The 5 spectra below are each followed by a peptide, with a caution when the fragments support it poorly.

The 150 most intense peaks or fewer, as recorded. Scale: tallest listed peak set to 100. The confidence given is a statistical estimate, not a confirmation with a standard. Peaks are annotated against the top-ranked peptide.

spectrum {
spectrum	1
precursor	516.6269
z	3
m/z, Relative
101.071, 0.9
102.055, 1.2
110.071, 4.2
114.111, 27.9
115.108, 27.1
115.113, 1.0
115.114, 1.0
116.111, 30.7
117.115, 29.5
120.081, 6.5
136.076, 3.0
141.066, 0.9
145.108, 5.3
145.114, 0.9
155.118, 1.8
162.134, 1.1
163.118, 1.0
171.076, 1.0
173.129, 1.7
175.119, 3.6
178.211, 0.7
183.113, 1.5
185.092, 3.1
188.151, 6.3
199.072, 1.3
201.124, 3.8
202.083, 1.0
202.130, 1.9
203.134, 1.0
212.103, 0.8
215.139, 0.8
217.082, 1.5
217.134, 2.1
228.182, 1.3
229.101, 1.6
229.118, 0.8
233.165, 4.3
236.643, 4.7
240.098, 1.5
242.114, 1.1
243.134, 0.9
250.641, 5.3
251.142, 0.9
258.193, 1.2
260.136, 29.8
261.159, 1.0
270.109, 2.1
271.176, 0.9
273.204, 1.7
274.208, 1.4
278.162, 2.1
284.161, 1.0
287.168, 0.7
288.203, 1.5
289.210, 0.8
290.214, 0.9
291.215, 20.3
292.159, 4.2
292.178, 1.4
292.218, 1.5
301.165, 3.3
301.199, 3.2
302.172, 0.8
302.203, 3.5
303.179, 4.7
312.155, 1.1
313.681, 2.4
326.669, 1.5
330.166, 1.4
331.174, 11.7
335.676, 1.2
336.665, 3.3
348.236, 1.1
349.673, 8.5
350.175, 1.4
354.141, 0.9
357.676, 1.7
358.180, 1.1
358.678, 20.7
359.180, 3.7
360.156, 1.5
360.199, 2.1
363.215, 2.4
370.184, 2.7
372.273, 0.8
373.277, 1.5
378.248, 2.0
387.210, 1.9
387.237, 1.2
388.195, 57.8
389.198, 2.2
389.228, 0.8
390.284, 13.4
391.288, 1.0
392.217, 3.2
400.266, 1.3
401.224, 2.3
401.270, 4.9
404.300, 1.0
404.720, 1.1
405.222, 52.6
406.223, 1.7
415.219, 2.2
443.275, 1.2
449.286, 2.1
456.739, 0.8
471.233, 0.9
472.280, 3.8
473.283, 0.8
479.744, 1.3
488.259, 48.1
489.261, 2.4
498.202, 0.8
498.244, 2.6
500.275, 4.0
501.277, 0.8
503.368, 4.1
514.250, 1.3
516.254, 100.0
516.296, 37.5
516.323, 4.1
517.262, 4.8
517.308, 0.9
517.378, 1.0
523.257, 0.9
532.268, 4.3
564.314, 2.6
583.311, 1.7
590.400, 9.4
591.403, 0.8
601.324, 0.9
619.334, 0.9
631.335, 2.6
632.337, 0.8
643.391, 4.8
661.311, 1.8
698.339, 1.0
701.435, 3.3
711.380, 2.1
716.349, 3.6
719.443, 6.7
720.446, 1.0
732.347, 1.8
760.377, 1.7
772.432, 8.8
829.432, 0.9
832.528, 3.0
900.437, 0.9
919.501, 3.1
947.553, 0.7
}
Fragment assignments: y1 291.215, y2 390.284, y3 503.368, y4 590.400, y5 719.443, y6 832.528, y7 947.553, b1 292.178, b2 363.215, b3 500.275, b3++ 250.641, b4 601.324, b4++ 301.165, b5 716.349, b5++ 358.678, b6 829.432, b6++ 415.219, b7++ 479.744, b8++ 523.257, y1-H2O 273.204, y2-H2O 372.273, y5-H2O 701.435, b4-H2O 583.311, b4-H2O++ 292.159, b5-H2O 698.339, b5-H2O++ 349.673, b7-NH3++ 471.233, b8-H2O++ 514.250, a3 472.280, int(TN[Deamidated]I-H2O) 312.155, int(TN[Deamidated]I) 330.166, int(HTN[Deamidated]) 354.141, imm E 102.055, imm H 110.071, imm F 120.081, tag ion 145.108, reporter 114.111, reporter 115.108, reporter 115.113, reporter 115.114, reporter 116.111, reporter 117.115, b3++ 13C 251.142, y1 13C 292.218, b5-H2O++ 13C 350.175, b5++ 13C 359.180, y2 13C 391.288, a3 13C 473.283, b3 13C 501.277, y4 13C 591.403, y5 13C 720.446
Peptide candidates:
1. [iTRAQ4plex]-FAHTN[Deamidated]IESLVK[iTRAQ4plex] 99%
Formula: C65[13C]6H114N16[15N]2O20 | Precursor error: -0.7 ppm | Matched intensity: 35%

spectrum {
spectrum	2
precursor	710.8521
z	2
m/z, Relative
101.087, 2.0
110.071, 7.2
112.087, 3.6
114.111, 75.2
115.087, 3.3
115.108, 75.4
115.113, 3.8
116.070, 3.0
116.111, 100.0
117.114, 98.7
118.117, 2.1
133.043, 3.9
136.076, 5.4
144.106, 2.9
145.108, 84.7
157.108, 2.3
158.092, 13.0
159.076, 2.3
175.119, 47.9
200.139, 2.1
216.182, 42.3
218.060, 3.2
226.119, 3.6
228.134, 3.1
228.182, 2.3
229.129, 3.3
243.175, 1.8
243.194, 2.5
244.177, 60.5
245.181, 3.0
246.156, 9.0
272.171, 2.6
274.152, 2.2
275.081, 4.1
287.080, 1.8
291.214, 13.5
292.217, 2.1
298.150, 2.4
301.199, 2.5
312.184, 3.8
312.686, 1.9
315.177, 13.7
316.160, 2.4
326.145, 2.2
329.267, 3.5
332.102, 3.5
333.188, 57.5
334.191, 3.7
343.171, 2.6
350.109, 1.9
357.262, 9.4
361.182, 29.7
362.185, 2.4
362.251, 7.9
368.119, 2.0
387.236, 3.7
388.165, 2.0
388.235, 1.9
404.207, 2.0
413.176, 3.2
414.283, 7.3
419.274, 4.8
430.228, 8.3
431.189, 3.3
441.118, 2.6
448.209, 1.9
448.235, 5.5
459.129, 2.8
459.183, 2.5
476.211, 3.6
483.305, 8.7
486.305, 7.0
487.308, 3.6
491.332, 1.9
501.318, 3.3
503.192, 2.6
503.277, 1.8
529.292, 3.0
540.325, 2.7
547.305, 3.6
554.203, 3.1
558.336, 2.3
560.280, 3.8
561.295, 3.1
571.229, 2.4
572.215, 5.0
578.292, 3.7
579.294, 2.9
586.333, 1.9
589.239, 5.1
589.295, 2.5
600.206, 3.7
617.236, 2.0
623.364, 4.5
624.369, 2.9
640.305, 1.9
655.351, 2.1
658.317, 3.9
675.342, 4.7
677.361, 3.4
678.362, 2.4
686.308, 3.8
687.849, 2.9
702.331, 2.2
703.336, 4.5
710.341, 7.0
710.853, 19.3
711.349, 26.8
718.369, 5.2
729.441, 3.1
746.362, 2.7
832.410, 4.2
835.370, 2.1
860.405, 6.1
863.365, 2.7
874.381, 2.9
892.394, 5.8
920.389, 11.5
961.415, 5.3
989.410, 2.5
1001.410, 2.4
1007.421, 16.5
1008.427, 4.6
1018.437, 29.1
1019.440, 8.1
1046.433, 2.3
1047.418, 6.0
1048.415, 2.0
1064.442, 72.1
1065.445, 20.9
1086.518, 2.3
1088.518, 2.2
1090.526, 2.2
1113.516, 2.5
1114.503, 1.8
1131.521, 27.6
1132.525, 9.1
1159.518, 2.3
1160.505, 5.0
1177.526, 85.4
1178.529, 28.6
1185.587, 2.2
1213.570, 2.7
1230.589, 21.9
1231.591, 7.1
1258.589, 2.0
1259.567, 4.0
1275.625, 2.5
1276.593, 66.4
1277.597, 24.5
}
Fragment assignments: no ion series assigned
Peptide candidates: no reliable match

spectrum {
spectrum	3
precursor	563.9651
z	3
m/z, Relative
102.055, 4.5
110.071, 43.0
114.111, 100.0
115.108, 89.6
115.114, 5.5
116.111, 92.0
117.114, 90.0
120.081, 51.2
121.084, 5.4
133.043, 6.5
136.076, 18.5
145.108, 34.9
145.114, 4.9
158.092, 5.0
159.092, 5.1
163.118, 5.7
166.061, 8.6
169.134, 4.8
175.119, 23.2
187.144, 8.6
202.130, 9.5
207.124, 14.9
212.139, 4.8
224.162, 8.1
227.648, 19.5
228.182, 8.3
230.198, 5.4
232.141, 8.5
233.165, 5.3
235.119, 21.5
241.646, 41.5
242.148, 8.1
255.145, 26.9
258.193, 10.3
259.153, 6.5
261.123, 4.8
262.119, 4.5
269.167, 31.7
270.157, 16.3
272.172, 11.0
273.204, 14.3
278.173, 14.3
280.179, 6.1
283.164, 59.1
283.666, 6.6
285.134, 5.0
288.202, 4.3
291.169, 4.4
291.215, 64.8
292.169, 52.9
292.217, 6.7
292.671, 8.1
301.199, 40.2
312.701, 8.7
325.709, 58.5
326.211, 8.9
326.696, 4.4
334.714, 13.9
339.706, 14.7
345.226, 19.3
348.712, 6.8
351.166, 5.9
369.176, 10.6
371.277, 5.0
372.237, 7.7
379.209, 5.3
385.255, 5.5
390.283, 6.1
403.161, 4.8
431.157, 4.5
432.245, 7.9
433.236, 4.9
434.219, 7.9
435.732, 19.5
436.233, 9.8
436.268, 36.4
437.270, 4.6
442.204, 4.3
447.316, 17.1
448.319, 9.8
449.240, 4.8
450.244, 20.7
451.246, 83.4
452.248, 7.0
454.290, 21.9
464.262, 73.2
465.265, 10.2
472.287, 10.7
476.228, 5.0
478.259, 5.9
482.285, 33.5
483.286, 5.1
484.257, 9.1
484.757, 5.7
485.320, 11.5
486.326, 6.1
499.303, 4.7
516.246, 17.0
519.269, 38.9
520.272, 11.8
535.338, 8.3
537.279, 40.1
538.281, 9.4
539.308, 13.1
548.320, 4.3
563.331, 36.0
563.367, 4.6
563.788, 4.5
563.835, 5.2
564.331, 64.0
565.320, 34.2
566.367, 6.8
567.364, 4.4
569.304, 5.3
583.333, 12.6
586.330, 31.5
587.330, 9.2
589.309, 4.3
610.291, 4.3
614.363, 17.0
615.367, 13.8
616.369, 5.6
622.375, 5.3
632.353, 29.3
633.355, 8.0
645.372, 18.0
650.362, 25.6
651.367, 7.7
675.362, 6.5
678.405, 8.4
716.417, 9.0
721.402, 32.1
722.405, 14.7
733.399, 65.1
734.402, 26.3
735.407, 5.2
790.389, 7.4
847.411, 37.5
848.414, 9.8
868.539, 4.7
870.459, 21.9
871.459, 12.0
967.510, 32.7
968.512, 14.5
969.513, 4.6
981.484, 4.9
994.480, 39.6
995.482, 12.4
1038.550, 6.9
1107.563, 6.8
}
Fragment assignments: y1 291.215, y2 451.246, y5 790.389, y6 847.411, y7 994.480, y8 1107.563, b1 232.141, b2 345.226, b3 482.285, b3++ 241.646, b4 583.333, b4++ 292.169, b5++ 348.712, y1-H2O 273.204, y2-H2O 433.236, y2-NH3 434.219, y4-H2O 675.362, b4-H2O++ 283.164, b5-H2O 678.405, b5-H2O++ 339.706, a3 454.290, int(FGD[Dehydrated]E) 431.157, imm E 102.055, imm H 110.071, imm F 120.081, imm C(cam) 133.043, tag ion 145.108, reporter 114.111, reporter 115.108, reporter 115.114, reporter 116.111, reporter 117.114, imm F 13C 121.084, b3++ 13C 242.148, b4-H2O++ 13C 283.666, y1 13C 292.217, b4++ 13C 292.671, y2 13C 452.248, b3 13C 483.286, y6 13C 848.414, y7 13C 995.482
Peptide candidates:
1. [iTRAQ4plex]-SLHTLFGD[Dehydrated]ELC[Carbamidomethyl]K[iTRAQ4plex] 50%
2. [iTRAQ4plex]-SLHTLFGDE[Dehydrated]LC[Carbamidomethyl]K[iTRAQ4plex] 40%

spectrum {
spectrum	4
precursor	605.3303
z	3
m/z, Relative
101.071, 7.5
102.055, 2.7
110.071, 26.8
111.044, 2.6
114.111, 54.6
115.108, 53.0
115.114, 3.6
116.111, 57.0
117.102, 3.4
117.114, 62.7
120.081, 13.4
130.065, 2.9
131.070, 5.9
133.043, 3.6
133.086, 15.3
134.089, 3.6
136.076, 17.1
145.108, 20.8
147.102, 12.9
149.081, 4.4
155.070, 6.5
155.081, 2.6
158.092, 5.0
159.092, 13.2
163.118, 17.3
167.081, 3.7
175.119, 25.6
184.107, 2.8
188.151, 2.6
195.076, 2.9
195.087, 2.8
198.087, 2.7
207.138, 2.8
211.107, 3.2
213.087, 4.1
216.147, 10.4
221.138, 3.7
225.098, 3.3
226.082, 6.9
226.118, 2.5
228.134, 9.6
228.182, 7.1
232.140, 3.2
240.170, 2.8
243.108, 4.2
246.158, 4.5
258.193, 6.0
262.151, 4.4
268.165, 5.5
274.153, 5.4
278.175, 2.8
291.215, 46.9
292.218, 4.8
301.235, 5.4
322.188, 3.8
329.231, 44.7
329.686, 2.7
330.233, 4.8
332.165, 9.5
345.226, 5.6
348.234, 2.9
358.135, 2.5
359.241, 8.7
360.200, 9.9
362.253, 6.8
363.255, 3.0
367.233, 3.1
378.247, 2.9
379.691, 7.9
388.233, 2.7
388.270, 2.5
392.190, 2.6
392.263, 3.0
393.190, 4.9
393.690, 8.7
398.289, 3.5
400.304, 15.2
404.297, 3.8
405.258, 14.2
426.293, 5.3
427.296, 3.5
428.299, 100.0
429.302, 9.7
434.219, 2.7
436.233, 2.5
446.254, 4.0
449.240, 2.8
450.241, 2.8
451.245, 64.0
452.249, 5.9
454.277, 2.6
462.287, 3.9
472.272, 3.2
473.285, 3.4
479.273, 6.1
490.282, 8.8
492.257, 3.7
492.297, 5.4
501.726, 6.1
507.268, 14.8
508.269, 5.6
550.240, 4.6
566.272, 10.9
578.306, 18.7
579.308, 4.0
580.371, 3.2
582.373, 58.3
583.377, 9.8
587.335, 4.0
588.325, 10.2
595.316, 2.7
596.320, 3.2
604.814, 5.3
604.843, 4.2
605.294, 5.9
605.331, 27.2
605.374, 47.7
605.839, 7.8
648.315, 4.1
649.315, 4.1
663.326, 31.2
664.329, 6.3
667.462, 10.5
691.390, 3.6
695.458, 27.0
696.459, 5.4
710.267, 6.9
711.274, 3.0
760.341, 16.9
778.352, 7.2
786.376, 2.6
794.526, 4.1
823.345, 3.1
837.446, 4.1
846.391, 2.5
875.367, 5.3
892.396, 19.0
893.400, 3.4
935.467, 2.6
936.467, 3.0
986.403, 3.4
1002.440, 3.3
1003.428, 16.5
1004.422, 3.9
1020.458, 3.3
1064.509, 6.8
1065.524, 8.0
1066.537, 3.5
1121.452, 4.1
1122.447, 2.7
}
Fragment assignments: y1 291.215, y2 451.245, y3 566.272, y4 663.326, y4++ 332.165, y5 778.352, y6 892.396, y7 1020.458, b1 216.147, b2 329.231, b3 428.299, b5 582.373, b6 695.458, b7 794.526, y2-NH3 434.219, y5-H2O 760.341, y6-NH3 875.367, y7-H2O 1002.440, y7-NH3 1003.428, y7-H2O++ 501.726, a1 188.151, a2 301.235, a3 400.304, a6 667.462, prec+++ 605.331, int(PG) 155.081, int(S[Formyl]P-H2O) 195.076, int(S[Formyl]P) 213.087, int(VQ) 228.134, int(QN) 243.108, int(PGI) 268.165, int(QNS[Formyl]) 358.135, int(IVPG) 367.233, imm Q 101.071, imm C(cam) 133.043, tag ion 145.108, reporter 114.111, reporter 115.108, reporter 115.114, reporter 116.111, reporter 117.102, reporter 117.114, y1 13C 292.218, b2 13C 330.233, b3 13C 429.302, y2 13C 452.249, b5 13C 583.377, y4 13C 664.329, b6 13C 696.459, y6 13C 893.400
Peptide candidates:
1. [iTRAQ4plex]-AIVPGIVQNS[Formyl]PDC[Carbamidomethyl]K[iTRAQ4plex] 90%
Formula: C73[13C]6H132N20[15N]2O24S | Precursor error: +2.4 ppm | Matched intensity: 59%

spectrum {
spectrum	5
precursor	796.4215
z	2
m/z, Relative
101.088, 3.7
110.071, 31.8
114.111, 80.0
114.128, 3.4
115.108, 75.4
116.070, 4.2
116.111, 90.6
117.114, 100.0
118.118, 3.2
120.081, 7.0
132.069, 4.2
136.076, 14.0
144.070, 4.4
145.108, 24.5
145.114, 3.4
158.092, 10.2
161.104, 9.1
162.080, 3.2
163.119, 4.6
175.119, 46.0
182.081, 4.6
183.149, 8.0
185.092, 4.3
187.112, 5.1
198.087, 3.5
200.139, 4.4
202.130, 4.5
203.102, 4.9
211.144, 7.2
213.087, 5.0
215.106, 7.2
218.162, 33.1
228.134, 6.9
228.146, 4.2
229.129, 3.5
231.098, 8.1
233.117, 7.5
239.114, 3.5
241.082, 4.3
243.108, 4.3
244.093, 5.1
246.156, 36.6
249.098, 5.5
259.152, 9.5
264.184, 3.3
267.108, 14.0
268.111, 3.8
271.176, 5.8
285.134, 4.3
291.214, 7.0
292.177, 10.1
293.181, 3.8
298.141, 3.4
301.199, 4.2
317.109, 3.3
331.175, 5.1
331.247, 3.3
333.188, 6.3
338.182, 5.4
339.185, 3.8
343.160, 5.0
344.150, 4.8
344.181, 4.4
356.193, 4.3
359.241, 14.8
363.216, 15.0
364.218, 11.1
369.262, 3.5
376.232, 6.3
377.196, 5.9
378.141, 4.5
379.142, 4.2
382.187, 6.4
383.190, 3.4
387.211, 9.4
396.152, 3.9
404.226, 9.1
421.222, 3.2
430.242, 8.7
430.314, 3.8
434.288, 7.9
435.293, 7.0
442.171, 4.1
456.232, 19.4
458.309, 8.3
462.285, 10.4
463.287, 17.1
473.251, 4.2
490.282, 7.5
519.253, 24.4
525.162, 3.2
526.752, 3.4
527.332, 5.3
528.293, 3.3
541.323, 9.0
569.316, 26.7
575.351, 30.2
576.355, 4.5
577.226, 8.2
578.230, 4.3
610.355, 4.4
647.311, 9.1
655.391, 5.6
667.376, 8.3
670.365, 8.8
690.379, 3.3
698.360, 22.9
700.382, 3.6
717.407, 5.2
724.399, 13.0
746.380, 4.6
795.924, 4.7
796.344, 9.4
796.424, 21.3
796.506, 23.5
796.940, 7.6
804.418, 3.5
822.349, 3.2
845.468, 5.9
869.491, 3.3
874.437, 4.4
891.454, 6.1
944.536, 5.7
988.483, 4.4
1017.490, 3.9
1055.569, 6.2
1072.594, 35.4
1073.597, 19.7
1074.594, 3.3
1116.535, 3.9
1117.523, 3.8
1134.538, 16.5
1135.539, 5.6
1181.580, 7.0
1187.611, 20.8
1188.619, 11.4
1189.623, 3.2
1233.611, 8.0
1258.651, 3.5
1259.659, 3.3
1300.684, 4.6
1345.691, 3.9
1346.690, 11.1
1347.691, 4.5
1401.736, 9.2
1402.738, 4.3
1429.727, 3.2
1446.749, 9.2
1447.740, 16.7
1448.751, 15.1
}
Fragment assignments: y1 175.119, y5 575.351, y6 690.379, y7 804.418, y10 1134.538, y11 1233.611, y12 1346.690, b1 246.156, b2 359.241, b3 458.309, b8 1017.490, y1-NH3 158.092, y2-NH3 271.176, y10-H2O 1116.535, b4-H2O 527.332, b5-H2O 655.391, a1 218.162, a2 331.247, a3 430.314, prec++ 796.424, int(NDL) 343.160, tag ion 145.108, reporter 114.111, reporter 115.108, reporter 116.111, reporter 117.114, reporter 13C 118.118, y5 13C 576.355, y10 13C 1135.539, y12 13C 1347.691
Peptide candidates:
1. [iTRAQ4plex]-TLVSQS[Formyl]NDLSSLR 60%
2. [iTRAQ4plex]-TLVS[Formyl]QSNDLSSLR 25%
3. other 15%

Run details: Sample: Mus musculus. Experimental condition: material: sperm; itraq mix: Cmtm4 knockout and wild type. Proteins were proteolysed with trypsin. Source instrument: Q Exactive.